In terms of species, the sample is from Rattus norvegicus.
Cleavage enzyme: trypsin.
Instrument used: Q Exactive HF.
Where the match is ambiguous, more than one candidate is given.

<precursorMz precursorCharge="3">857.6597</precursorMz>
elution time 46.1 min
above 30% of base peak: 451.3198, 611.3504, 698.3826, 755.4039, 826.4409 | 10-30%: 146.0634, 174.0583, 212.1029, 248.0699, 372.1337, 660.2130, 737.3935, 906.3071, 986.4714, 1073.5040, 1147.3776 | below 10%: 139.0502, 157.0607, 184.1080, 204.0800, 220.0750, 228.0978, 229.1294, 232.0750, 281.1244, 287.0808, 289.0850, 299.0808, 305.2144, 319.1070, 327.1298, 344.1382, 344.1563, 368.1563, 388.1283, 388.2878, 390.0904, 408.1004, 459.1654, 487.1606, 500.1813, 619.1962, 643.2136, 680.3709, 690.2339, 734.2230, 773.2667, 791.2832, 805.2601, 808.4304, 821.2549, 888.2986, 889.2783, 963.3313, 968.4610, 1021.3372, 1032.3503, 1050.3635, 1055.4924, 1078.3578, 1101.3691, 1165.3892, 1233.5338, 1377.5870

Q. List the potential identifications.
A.
#1 [+42.0106]-MDPNC[+57.0215]SC[+57.0215]ATDGSC[+57.0215]SC[+57.0215]AGSC[+57.0215]K[+304.2071], 99%

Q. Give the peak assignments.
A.
- y1, 451.3198
- y2, 611.3504
- y3, 698.3826
- y4, 755.4039
- y5, 826.4409
- y6, 986.4714
- y7, 1073.5040
- y8, 1233.5338
- y10, 1377.5870
- b1, 174.0583
- b2, 289.0850
- b4, 500.1813
- b5, 660.2130
- y3-H2O, 680.3709
- y4-H2O, 737.3935
- y5-H2O, 808.4304
- y6-H2O, 968.4610
- y7-H2O, 1055.4924
- a1, 146.0634
- int(PN-CO), 184.1080
- int(C[+57.0215]A-CO), 204.0800
- int(PN), 212.1029
- int(C[+57.0215]S-CO), 220.0750
- int(C[+57.0215]A), 232.0750
- int(C[+57.0215]S), 248.0699
- int(SC[+57.0215]A), 319.1070
- int(DPN), 327.1298
- int(PNC[+57.0215]), 372.1337
- int(C[+57.0215]SC[+57.0215]-H2O), 390.0904
- int(C[+57.0215]SC[+57.0215]), 408.1004
- int(PNC[+57.0215]S), 459.1654
- int(DPNC[+57.0215]), 487.1606
- int(PNC[+57.0215]SC[+57.0215]), 619.1962
- int(PNC[+57.0215]SC[+57.0215]A), 690.2339
- intact tag, 305.2144

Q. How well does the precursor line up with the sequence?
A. The m/z calculates to 857.6604, so the error is -0.9 ppm.

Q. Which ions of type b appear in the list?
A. b1, b2, b4 and b5.